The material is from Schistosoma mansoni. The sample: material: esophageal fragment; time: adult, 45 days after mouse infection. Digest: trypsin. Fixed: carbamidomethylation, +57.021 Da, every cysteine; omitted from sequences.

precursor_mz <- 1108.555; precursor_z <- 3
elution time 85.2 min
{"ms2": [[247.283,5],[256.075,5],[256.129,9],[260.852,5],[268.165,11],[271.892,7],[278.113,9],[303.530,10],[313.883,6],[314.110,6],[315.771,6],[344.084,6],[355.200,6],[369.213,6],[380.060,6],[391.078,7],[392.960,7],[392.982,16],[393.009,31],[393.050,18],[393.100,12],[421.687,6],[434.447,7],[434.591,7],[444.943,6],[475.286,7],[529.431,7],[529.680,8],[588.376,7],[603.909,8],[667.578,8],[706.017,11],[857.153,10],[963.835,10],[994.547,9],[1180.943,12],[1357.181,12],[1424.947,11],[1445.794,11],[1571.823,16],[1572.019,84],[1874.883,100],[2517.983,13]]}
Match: YNSPAVTYVLVELPEDLECHSATFINTLK
Confidence: low
Precursor neutral mass: 3322.643 Da
Ions assigned: 256.13 internal SPA; 268.17 internal PAV; 278.11 b2+; 369.21 internal PAVT; 475.29 y4+; 588.38 y5+; 994.55 y9+; 1571.82 y28-H2O++; 1874.88 y16+